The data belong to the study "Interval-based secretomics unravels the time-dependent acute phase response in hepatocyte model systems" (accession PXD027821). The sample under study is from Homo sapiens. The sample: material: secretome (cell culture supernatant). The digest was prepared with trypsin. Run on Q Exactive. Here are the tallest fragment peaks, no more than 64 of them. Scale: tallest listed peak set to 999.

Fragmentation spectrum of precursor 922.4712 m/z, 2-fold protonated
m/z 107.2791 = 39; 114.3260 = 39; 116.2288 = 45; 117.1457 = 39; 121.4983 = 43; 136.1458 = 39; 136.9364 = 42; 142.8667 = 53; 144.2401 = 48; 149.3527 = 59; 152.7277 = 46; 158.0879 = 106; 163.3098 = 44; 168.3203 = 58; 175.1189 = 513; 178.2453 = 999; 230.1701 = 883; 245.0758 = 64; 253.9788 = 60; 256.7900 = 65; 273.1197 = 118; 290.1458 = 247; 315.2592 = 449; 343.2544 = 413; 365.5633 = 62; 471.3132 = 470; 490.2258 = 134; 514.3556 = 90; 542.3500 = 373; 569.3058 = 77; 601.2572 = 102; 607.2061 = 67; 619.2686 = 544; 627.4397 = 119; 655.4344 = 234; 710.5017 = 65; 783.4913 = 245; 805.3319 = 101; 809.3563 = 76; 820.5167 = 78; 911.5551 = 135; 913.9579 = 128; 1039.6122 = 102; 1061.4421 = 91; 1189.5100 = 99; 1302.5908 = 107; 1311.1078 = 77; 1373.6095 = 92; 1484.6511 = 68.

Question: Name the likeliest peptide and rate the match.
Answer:
* (+229.16)-IQALQQQADEAEDR (99%)

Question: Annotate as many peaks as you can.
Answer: 175.1189 is y1, 230.1701 is intact tag, 245.0758 is internal DE, 273.1197 is y2-NH3, 290.1458 is y2, 315.2592 is a1, 343.2544 is b1, 471.3132 is b2, 490.2258 is y4, 514.3556 is a3, 542.3500 is b3, 601.2572 is y5-H2O, 619.2686 is y5, 627.4397 is a4, 655.4344 is b4, 783.4913 is b5, 805.3319 is y7, 911.5551 is b6, 913.9579 is precursor-NH3²⁺, 1039.6122 is b7, 1061.4421 is y9, 1189.5100 is y10, 1302.5908 is y11, 1484.6511 is y13-NH3

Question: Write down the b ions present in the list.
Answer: b1, b2, b3, b4, b5, b6 and b7.

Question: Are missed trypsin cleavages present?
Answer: Missed cleavages: none.

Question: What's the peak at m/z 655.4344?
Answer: The identity of the m/z 655.4344 peak is b4: the first 4 residues (IQAL), charge 1+.